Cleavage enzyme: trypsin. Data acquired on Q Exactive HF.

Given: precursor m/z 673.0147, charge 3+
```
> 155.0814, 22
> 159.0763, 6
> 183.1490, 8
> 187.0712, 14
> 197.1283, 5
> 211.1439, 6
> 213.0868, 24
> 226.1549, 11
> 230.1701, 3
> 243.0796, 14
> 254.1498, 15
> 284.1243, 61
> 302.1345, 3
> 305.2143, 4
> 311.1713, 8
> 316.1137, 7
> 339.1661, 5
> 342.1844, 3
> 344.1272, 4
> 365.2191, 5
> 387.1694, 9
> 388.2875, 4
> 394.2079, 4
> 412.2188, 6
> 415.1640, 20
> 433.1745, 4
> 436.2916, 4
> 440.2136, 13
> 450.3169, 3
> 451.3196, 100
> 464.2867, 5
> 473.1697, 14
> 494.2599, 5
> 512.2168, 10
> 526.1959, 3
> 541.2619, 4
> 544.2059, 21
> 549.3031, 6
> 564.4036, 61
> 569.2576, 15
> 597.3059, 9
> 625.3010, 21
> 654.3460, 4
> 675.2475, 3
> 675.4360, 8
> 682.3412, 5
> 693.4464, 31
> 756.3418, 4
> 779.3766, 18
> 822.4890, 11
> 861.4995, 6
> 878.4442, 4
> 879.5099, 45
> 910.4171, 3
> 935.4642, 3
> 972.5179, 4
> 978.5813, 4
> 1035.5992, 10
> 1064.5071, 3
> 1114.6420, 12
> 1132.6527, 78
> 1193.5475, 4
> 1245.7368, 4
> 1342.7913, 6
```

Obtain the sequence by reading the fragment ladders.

Precursor (3+) at m/z 673.0147: neutral mass 2016.022 Da.

In the y series, reading runs from the C-terminus and begins at water plus a proton (19.018):
y1 451.3196: +432.3018 = K(+304.21)
y2 564.4036: +113.0840 = L/I
y3 693.4464: +129.0428 = E
y4 822.4890: +129.0426 = E
y5 879.5099: +57.0209 = G
y6 978.5813: +99.0714 = V
y7 1035.5992: +57.0179 = G
y8 1132.6527: +97.0535 = P
y9 1245.7368: +113.0841 = L/I
y10 1342.7913: +97.0545 = P
From the last y ion up to MH+: 674.24 = a gap that this step does not resolve

In the b series, reading runs from the N-terminus and begins at a proton (1.007):
b ion 473.1697: +472.1624 = a gap that this step does not resolve
b ion 544.2059: +71.0362 = A
b ion 675.2475: +131.0416 = M

Combined: [472.1624]AMPLPGVGEELK(+304.21). These steps give only the mass of each gap. L stands for leucine or isoleucine, which have the same mass.

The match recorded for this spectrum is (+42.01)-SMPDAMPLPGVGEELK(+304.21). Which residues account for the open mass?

472.1624 = (+42.01)-SMPD (calculated 472.163)
Peptide mass: 2016.023 Da (calculated).

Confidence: 99%
Ions assigned:
- internal-PG, 155.0814
- internal-DA-CO, 159.0763
- internal-PL-CO, 183.1490
- internal-DA, 187.0712
- internal-PL, 211.1439
- internal-PD, 213.0868
- b2-H2O, 243.0796
- internal-PGV, 254.1498
- internal-PDA, 284.1243
- cleaved tag, 305.2143
- internal-PGVG, 311.1713
- internal-GEE, 316.1137
- internal-MPL, 342.1844
- internal-MPD, 344.1272
- internal-PLPG, 365.2191
- internal-MPDA, 415.1640
- internal-PGVGE, 440.2136
- y1, 451.3196
- internal-PLPGV, 464.2867
- b4, 473.1697
- internal-PDAMP, 512.2168
- b5-H2O, 526.1959
- b5, 544.2059
- y2, 564.4036
- internal-PGVGEE, 569.2576
- internal-PDAMPL, 625.3010
- b6, 675.2475
- y3-H2O, 675.4360
- y3, 693.4464
- y4, 822.4890
- y5-H2O, 861.4995
- y5, 879.5099
- y6, 978.5813
- y7, 1035.5992
- y8-H2O, 1114.6420
- y8, 1132.6527
- y9, 1245.7368
- y10, 1342.7913